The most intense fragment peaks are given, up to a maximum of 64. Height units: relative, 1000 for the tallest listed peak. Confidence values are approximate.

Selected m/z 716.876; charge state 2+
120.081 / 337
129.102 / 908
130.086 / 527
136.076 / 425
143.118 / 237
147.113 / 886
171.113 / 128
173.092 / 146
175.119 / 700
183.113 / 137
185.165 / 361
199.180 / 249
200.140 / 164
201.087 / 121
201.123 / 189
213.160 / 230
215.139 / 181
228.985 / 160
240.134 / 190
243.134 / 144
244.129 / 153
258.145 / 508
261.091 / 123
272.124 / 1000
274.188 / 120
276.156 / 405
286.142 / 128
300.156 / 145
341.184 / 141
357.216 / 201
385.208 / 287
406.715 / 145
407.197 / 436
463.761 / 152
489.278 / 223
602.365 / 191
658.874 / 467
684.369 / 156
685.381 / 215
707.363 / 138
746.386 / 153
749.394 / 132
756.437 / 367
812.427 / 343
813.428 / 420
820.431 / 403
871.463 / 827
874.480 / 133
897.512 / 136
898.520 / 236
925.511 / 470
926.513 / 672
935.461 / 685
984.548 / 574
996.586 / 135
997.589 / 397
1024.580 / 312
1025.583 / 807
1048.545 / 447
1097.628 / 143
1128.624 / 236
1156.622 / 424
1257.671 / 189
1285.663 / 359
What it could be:
1. ADVLVDAM[+15.9949]LGTGVR - possible
2. ADVVLDAM[+15.9949]LGTGVR - possible
Precursor neutral mass: 1431.737 Da
Peak annotations, taking the likeliest candidate: 175.119 (y1), 258.145 (a3), 274.188 (y2), 286.142 (b3), 489.278 (y5), 602.365 (y6), 684.369 (b7), 749.394 (y7), 756.437 (y8-CH4SO), 820.431 (y8), 871.463 (y9-CH4SO), 935.461 (y9)

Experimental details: Recorded for this sample: organism: Metallosphaera javensis; material: whole cells; treatment: none (host monoculture). Protein digestion was performed with trypsin. Run on Orbitrap Exploris 480, fragmented with HCD.